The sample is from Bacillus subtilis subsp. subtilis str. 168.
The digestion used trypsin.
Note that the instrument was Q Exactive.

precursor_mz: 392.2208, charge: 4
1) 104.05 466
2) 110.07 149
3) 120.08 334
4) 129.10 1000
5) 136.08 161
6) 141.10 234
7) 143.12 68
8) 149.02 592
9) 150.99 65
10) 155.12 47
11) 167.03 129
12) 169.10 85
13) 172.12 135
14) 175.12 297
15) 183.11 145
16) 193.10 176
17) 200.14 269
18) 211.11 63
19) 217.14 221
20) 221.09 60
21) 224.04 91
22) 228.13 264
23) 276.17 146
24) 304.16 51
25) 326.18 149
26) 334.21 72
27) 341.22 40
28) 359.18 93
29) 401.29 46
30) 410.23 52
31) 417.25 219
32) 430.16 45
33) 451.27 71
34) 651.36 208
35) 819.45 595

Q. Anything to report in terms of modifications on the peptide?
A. No reportable modification.

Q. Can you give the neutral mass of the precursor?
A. From (m/z − 1.00728) × 4 we get 1564.854 Da.

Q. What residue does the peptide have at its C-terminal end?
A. Arginine, i.e. R.

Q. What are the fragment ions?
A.
y1 +R 175.12
y2 +E 304.16
y3 +I 417.25
y5 +PH 651.36
y5^2 326.18
y7 +PA 819.45
y7^2 410.23
b3 +MLN 359.18
a2 217.14
internal PA-CO 141.10
internal PA 169.10
internal LN-CO 200.14
internal LN 228.13
internal FK 276.17
internal LNI 341.22
immonium M 104.05
immonium H 110.07
immonium F 120.08

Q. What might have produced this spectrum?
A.
1) MLNIFKPAPHIER [99%]

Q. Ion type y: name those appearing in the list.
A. y1, y2, y3, y5 and y7.

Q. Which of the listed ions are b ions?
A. b3.